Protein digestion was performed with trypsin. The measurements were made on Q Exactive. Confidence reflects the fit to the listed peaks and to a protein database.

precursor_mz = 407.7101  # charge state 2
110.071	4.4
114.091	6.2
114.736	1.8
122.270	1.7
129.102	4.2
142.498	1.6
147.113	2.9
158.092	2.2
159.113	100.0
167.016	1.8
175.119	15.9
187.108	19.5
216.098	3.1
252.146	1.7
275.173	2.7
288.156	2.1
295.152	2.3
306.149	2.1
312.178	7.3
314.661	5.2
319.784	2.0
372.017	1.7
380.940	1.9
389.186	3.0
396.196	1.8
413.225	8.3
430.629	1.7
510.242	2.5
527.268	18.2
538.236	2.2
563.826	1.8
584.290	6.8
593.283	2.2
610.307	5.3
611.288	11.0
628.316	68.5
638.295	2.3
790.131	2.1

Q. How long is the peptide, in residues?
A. The peptide is 7 residues long.

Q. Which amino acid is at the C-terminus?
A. R, arginine.

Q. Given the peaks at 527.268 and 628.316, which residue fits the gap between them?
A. The residue mass of threonine (T) is 101.048, which matches the gap of 101.048.

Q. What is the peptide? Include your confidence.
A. SVTNTHR
Match confidence: 99%
Alternative assignments: n/a

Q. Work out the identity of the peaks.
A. [(175.119, "y1 +R"), (312.178, "y2 +H"), (413.225, "y3 +T"), (527.268, "y4 +N"), (628.316, "y5 +T"), (314.661, "y5++"), (187.108, "b2 +SV"), (288.156, "b3 +T"), (158.092, "y1-NH3"), (295.152, "y2-NH3"), (396.196, "y3-NH3"), (510.242, "y4-NH3"), (610.307, "y5-H2O"), (611.288, "y5-NH3"), (306.149, "y5-NH3++"), (159.113, "a2"), (216.098, "int(TN)"), (110.071, "imm H")]

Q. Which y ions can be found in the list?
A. y1, y2, y3, y4 and y5.

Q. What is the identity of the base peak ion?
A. mz=159.113; ion=a2; description=the first 2 residues (SV), charge 1+, minus CO